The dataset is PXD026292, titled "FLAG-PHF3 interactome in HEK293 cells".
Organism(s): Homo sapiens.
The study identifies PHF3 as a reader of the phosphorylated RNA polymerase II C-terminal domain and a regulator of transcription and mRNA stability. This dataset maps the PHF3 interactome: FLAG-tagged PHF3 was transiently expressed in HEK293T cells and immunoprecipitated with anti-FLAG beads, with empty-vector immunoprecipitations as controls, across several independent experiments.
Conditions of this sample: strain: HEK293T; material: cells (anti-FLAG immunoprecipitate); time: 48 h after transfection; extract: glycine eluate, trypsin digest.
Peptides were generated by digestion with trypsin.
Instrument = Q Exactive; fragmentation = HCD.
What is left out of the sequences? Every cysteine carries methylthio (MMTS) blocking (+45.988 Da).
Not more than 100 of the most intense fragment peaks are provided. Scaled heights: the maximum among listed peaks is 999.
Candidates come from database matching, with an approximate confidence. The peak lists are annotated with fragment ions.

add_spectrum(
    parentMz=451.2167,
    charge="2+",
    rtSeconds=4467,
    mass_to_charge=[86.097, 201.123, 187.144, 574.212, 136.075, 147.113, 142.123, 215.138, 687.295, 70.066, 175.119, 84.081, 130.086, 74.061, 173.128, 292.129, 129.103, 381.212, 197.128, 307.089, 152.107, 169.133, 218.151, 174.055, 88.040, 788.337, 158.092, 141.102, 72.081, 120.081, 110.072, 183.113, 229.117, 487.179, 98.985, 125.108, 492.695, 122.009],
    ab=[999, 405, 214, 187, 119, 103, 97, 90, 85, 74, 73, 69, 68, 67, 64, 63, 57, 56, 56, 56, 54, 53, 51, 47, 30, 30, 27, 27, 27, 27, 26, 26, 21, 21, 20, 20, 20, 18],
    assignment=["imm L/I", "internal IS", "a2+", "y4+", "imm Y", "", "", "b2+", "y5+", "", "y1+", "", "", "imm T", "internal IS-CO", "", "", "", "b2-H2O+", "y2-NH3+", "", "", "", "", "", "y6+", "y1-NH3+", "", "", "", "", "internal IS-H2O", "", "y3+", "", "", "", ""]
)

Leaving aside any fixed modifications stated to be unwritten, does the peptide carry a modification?
No modification to report.

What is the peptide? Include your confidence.
LTISYCR, 0.99

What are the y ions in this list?
y1, y3, y4, y5 and y6.

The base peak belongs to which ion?
At m/z 86.097: imm L/I, corresponding to the immonium ion of leucine or isoleucine.

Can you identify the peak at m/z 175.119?
m/z 175.119 = y1+; the last residue (R), charge 1+.